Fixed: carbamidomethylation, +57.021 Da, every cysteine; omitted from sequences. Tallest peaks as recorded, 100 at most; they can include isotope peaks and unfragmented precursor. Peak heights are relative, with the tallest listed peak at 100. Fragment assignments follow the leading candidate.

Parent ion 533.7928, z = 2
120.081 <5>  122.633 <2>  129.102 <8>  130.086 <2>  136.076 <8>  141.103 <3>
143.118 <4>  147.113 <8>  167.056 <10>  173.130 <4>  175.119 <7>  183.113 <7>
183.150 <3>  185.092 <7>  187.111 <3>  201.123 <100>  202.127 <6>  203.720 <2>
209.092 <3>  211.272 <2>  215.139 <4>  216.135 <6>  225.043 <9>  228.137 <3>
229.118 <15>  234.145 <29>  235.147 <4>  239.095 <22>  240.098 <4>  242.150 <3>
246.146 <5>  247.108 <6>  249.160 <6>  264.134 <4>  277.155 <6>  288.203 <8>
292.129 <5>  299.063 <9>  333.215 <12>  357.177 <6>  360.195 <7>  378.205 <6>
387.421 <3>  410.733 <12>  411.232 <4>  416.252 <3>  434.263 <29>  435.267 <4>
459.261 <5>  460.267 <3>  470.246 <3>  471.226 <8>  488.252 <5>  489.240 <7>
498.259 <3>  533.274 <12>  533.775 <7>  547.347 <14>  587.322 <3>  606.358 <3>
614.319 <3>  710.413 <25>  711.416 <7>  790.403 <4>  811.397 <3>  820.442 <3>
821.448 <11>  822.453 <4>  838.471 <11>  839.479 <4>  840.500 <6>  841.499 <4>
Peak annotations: y1 +K (147.11), y2 +S (234.15), y3 +V (333.22), y4 +T (434.26), y5 +I (547.35), y6 +Y (710.41), y7 +Q (838.47), b2 +DL (229.12), b3 +Q (357.18), y1-H2O (129.10), y1-NH3 (130.09), y2-H2O (216.14), y4-H2O (416.25), y7-NH3 (821.45), y7-H2O++ (410.73), a2 (201.12), int. IT (215.14), int. LQ (242.15), int. YI-CO (249.16), int. QY-CO (264.13), int. YI (277.16), int. QY (292.13), int. YIT-H2O (360.20), int. YIT (378.21), imm. Y (136.08), a2 iso1 (202.13), y2 iso1 (235.15), y7-H2O++ iso1 (411.23), y4 iso1 (435.27), y6 iso1 (711.42), y7-NH3 iso1 (822.45), y7 iso1 (839.48)
Candidate peptides:
  DLQYITVSK (0.99)
Modified residues: none
Elemental formula: C48H79N11O16
Calculated mass: 1065.5706 Da
Precursor error: +0.4 ppm
Backbone bonds with an ion: 7 of 8
From protein: Afadin (AFDN, P55196)
Precursor neutral mass: 1065.571 Da
Stretches of unproven order: D1-L2

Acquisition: Sample organism: Homo sapiens. Recorded for this sample: strain: OSU-CLL; material: cells; treatment: alkyne-tagged analog 19; time: 2 h; extract: click-chemistry biotin azide streptavidin pull-down, tryptic digest. The protein sample was treated with trypsin for digestion. These are HCD spectra acquired on Orbitrap Fusion Lumos.